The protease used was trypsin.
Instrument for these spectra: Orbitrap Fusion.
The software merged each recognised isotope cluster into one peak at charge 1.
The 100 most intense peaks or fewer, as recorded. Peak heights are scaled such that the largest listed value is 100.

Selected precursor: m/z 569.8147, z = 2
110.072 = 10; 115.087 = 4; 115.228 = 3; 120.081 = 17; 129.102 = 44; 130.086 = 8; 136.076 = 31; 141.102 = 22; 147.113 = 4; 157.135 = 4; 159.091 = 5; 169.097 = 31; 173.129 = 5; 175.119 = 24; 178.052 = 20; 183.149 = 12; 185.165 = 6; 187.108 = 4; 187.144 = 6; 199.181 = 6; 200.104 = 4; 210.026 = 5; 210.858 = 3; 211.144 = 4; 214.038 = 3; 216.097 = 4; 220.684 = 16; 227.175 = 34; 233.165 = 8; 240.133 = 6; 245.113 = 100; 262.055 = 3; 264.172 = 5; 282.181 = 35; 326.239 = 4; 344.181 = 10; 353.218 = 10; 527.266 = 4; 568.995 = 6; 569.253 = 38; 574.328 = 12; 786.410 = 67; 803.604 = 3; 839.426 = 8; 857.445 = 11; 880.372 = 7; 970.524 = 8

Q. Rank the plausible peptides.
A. APLAPDLSQAR (confident, 99%)

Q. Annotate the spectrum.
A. 141.102 (a(2)); 169.097 (b(2)); 175.119 (y(1)); 264.172 (b(3)-H2O); 282.181 (b(3)); 353.218 (b(4)); 574.328 (y(5)); 786.410 (y(7)); 839.426 (y(8)-H2O); 857.445 (y(8)); 970.524 (y(9))

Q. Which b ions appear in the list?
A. b2, b3 and b4.

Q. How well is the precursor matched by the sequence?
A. A theoretical m/z of 569.8144 puts the error at +0.5 ppm.

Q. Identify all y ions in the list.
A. y1, y5, y7, y8 and y9.